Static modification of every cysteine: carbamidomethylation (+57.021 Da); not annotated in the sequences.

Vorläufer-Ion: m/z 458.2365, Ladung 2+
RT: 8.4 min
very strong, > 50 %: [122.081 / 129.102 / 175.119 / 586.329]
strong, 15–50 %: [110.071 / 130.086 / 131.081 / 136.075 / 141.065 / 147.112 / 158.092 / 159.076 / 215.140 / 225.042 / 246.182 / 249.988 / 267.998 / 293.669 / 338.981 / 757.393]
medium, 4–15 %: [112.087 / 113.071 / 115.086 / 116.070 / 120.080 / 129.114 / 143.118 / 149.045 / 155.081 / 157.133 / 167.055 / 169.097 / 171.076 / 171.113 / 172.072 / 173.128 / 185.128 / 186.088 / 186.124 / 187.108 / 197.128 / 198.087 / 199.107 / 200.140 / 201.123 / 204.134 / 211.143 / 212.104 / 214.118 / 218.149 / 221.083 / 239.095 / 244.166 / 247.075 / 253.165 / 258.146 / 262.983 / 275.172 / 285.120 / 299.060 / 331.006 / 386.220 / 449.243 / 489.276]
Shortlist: {"ASGNPSNLR": "99%"}
Molecular formula: C36H62N14O14
Calculated monoisotopic mass: 914.4570 Da
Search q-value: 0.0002
Fragment ions:
112.087 immonium R-NH3
129.114 immonium R
131.081 a2
141.065 b2-H2O
158.092 y1-NH3
159.076 b2
175.119 y1
198.087 b3-H2O
293.669 y5(2+)
489.276 y4
586.329 y5
757.393 y7

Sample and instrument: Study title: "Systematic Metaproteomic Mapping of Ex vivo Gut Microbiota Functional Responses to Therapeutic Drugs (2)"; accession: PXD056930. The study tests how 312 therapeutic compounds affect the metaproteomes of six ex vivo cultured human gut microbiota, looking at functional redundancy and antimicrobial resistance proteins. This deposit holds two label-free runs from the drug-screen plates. Recorded for this sample: organism: human gut metagenome; material: feces (ex vivo cultured gut microbiota). The digest was prepared with trypsin. Instrument and fragmentation method: Orbitrap Exploris 480, HCD.